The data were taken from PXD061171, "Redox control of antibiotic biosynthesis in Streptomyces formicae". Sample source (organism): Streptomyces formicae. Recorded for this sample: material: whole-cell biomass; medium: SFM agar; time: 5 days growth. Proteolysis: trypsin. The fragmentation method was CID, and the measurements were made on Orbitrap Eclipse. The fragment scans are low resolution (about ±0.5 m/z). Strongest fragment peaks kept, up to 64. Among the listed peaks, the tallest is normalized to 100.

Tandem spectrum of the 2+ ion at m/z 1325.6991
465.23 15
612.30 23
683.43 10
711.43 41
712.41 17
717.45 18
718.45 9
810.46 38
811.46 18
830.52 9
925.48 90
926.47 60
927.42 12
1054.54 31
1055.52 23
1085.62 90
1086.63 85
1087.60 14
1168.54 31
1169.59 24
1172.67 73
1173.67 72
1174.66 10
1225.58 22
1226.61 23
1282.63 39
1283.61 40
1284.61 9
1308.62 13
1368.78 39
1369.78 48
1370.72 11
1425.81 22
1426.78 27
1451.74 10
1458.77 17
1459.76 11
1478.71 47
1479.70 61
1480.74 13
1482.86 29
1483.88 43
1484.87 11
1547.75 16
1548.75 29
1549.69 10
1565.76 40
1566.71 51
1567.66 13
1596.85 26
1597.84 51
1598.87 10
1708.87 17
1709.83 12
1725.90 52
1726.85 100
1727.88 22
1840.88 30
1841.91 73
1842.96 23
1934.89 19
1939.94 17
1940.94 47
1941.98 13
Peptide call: (tmtpro)-C(cam)FVVDENGGPVSPSAITALVASR, near certain
Mods: a TMTpro tag on the N-terminus and carbamidomethylation on C1
Formula: C109[13C]7H189N29[15N]2O37S
Precursor mass error: +3.0 ppm
Matched intensity: 55%
Source protein: Phosphomannomutase (KY5_3193c, A0A291Q924)
Organism: Streptomyces formicae
Neutral mass: 2649.384 Da
Stretches of unproven order: P10-V11, P13-A15, T17-R23
Matched peaks:
717.45 → y7
830.52 → y8
1085.62 → y11
1172.67 → y12
1368.78 → y14
1425.81 → y15
1482.86 → y16
1596.85 → y17
1725.90 → y18
1840.88 → y19
1939.94 → y20
465.23 → b1
612.30 → b2
711.43 → b3
810.46 → b4
925.48 → b5
1054.54 → b6
1168.54 → b7
1225.58 → b8
1282.63 → b9
1478.71 → b11
1565.76 → b12
1708.87 → y18-NH3
1547.75 → b12-H2O
1548.75 → b12-NH3
683.43 → a3
712.41 → b3 M+1
718.45 → y7 M+1
811.46 → b4 M+1
926.47 → b5 M+1
1055.52 → b6 M+1
1169.59 → b7 M+1
1283.61 → b9 M+1
1549.69 → b12-NH3 M+1
1709.83 → y18-NH3 M+1